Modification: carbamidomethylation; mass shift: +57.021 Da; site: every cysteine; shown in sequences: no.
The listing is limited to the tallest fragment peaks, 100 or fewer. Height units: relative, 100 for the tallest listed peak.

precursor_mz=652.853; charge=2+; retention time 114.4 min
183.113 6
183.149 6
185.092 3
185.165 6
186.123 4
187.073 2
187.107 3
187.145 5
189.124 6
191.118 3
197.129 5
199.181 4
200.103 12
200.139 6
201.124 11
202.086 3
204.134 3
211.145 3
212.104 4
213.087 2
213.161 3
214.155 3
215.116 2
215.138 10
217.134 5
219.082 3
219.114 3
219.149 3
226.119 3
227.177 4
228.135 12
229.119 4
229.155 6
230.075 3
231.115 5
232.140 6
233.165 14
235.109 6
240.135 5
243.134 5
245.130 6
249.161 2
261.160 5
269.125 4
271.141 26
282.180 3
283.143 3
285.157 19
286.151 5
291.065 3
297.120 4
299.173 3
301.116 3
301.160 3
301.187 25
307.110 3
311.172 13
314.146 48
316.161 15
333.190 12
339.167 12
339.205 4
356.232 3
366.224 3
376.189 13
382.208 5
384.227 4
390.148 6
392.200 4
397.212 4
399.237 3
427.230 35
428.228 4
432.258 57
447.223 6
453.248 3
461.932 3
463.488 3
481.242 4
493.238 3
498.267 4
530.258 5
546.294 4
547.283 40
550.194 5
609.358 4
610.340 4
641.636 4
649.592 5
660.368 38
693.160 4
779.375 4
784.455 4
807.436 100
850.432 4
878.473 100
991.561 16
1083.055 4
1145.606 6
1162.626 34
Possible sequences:
1. (+43.01)-VGNLAFLDVTGR (confidence 90%)
Mods: carbamylation on the N-terminus
Molecular formula: C57H93N17O18
Calculated mass: 1303.6884 Da
Matched intensity: 67%
Cleavages seen: 10 of 11
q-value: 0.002
Neutral mass: 1303.691 Da
Residues the ladder does not order: G11-R12
Assigned peaks:
- 232.140: y2
- 333.190: y3
- 432.258: y4
- 547.283: y5
- 660.368: y6
- 807.436: y7
- 878.473: y8
- 991.561: y9
- 1162.626: y11
- 200.103: b2
- 314.146: b3
- 427.230: b4
- 498.267: b5
- 215.116: y2-NH3
- 316.161: y3-NH3
- 530.258: y5-NH3
- 1145.606: y11-NH3
- 297.120: b3-NH3
- 481.242: b5-NH3
- 286.151: a3
- 399.237: a4
- 183.113: internal VT-H2O
- 191.118: internal AF-CO
- 200.139: internal NL-CO
- 201.124: internal VT
- 219.114: internal AF
- 228.135: internal NL
- 229.119: internal LD
- 233.165: internal FL-CO
- 261.160: internal FL
- 285.157: internal GNL
- 299.173: internal NLA
- 376.189: internal FLD
- 447.223: internal AFLD

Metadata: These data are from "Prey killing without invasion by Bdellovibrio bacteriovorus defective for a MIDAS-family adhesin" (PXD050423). Sample details: organism: Escherichia coli prey with Bdellovibrio bacteriovorus predator; strain: B. bacteriovorus HD100 Δbd0875 on E. coli S17-1; material: empty bdelloplasts enriched by Percoll gradient; genotype: predator deletion of bd0875 (MIDAS adhesin). Protease used: trypsin. Setup: Q Exactive, HCD.